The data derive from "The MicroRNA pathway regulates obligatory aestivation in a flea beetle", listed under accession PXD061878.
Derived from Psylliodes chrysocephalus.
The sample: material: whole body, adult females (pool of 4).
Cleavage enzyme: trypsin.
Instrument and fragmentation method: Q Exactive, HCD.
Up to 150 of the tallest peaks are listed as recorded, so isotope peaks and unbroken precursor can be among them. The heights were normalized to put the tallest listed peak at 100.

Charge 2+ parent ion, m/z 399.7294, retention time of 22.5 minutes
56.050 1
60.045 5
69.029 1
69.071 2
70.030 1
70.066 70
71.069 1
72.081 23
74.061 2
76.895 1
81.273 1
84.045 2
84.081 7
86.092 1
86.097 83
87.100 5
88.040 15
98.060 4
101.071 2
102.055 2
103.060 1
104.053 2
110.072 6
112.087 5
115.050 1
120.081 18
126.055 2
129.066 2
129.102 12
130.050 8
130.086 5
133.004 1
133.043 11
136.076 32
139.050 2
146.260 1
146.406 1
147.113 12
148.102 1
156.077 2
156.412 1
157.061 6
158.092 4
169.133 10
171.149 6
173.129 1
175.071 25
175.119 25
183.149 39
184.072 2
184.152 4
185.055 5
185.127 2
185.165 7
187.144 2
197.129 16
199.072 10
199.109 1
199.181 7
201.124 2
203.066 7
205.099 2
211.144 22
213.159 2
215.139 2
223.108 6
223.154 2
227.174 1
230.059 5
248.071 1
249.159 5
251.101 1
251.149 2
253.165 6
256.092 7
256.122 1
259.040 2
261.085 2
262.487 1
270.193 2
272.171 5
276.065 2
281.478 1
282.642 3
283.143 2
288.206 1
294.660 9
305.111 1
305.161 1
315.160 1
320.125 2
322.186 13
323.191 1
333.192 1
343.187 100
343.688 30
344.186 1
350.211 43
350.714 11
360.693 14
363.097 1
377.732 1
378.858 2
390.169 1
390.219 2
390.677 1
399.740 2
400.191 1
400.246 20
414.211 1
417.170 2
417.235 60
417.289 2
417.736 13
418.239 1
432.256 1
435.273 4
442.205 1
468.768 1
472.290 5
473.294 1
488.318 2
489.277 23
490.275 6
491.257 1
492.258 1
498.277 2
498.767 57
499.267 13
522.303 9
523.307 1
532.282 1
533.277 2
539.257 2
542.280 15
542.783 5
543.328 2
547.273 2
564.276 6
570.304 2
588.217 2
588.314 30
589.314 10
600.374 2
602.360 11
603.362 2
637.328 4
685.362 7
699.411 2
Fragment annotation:
immonium P: 70.066
immonium P M+1: 71.069
immonium T: 74.061
immonium K-NH3: 84.081
immonium L/I: 86.097
immonium L/I M+1: 87.100
y1-H2O: 129.102
y1-NH3: 130.086
y1: 147.113
a2: 183.149
a2 M+1: 184.152
b2: 211.144
y5^2: 294.660
y2: 333.192
y6^2: 343.187
y6^2 M+1: 343.688
int(PTGW): 442.205
y4: 491.257
int(PPTGW): 539.257
y5-H2O: 570.304
y5: 588.314
y5 M+1: 589.314
y6: 685.362
Peptide: IPPTGWK
Certainty: fair, 80%